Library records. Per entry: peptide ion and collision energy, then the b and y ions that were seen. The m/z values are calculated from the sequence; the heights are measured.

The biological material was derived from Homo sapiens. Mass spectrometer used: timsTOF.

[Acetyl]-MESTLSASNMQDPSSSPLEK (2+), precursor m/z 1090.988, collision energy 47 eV
486.292 690 y4
491.181 690 b4
573.324 999 y5
604.265 731 b5
660.356 433 y6
691.297 505 b6
747.388 844 y7
844.441 515 y8
849.366 546 b8
959.468 669 y9
1087.527 515 y10
1094.449 577 b10
1332.610 402 y12
1419.642 360 y13
1577.711 319 y15
1695.684 793 b16

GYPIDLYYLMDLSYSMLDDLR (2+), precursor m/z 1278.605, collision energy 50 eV
403.230 999 y3
431.229 392 b4
518.257 280 y4
546.256 505 b5
631.341 333 y5
659.340 672 b6
762.381 315 y6
822.403 392 b7
849.413 731 y7
985.467 190 b8
1098.551 214 b9
1099.509 321 y9
1212.593 220 y10
1229.591 309 b10
1327.620 589 y11
1344.618 309 b11
1458.660 285 y12
1544.734 387 b13
1571.744 250 y13

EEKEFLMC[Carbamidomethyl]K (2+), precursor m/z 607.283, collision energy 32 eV
259.092 420 b2
307.143 999 y2
438.184 241 y3
516.230 282 b4
551.268 400 y4
663.298 338 b5
698.336 296 y5
776.383 523 b6
827.379 958 y6
907.423 558 b7
955.474 358 y7
1067.454 269 b8

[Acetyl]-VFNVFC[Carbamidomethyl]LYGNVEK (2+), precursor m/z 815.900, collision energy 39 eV
276.155 318 y2
289.155 212 b2
403.198 935 b3
489.267 451 y4
502.266 999 b4
546.288 433 y5
649.334 285 b5
709.352 580 y6
809.365 511 b6
822.436 511 y7
922.449 336 b7
982.466 285 y8
1085.512 147 b8
1129.535 566 y9
1228.603 373 y10
1256.577 239 b10
1342.646 193 y11

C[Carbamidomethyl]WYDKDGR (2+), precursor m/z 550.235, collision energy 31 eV
232.140 523 y2
347.117 510 b2
347.167 829 y3
475.262 816 y4
510.181 340 b3
590.289 999 y5
753.302 435 b5
753.353 340 y6
868.329 380 b6
939.432 401 y7

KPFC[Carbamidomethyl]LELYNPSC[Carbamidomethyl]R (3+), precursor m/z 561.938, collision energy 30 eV
260.121 591 y4(2+)
422.182 781 y3
519.234 999 y4
583.289 264 b9(2+)
633.277 580 y5
646.338 230 b5
775.381 362 b6
778.355 321 y12(2+)
796.341 465 y6
888.465 723 b7
909.425 190 y7
1051.528 253 b8
1165.571 184 b9

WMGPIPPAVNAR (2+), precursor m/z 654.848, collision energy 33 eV
318.127 95 b2
360.199 71 y3
375.149 167 b3
459.267 78 y4
472.201 168 b4
530.305 128 y5
585.285 118 b5
627.357 215 y6
724.410 999 y7
837.494 66 y8
850.428 83 b8
934.547 133 y9
949.496 42 b9
991.568 396 y10
1122.609 40 y11

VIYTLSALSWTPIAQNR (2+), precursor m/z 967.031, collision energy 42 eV
289.162 271 y2
376.223 334 b3
417.220 336 y3
477.271 501 b4
488.258 145 y4
590.355 222 b5
601.342 105 y5
677.387 297 b6
698.394 999 y6
748.424 371 b7
799.442 615 y7
861.508 376 b8
948.540 234 b9
985.521 665 y8
1072.553 593 y9
1134.619 97 b10
1185.637 503 y10
1235.667 344 b11
1256.675 120 y11
1332.720 107 b12
1343.707 80 y12
1456.791 125 y13
1557.838 97 y14

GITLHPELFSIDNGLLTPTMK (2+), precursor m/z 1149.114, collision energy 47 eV
278.153 365 y2
476.254 338 y4
522.303 194 b5
577.301 999 y5
748.399 250 b7
861.483 282 b8
974.534 194 y9
1008.551 347 b9
1494.759 204 b14
1549.829 227 y14
1607.843 259 b15

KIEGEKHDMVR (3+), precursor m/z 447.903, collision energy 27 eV
329.160 227 y5(2+)
371.229 145 b3
393.208 274 y6(2+)
405.228 304 y3
457.729 156 y7(2+)
469.241 227 b8(2+)
486.240 503 y8(2+)
520.255 294 y4
550.761 494 y9(2+)
557.293 238 b5
607.303 999 y10(2+)
657.314 195 y5
685.388 70 b6
785.409 88 y6
971.473 179 y8

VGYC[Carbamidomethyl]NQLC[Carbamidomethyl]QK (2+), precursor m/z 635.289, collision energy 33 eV
320.160 573 b3
435.202 697 y3
480.191 844 b4
548.286 775 y4
594.234 349 b5
676.345 519 y5
790.388 209 y6
835.377 387 b7
950.418 263 y7
995.407 674 b8
1113.482 372 y8
1170.503 999 y9

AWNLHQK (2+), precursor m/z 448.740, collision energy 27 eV
258.124 186 b2
275.171 272 y2
372.167 436 b3
412.230 388 y3
525.314 310 y4
622.310 231 b5
639.357 999 y5
825.437 220 y6

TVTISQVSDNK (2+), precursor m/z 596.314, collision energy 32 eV
261.156 164 y2
302.171 388 b3
376.183 450 y3
415.255 116 b4
463.215 262 y4
502.287 141 b5
562.283 463 y5
630.346 98 b6
690.342 106 y6
777.374 999 y7
890.458 194 y8
931.473 221 b9
991.505 798 y9
1090.574 68 y10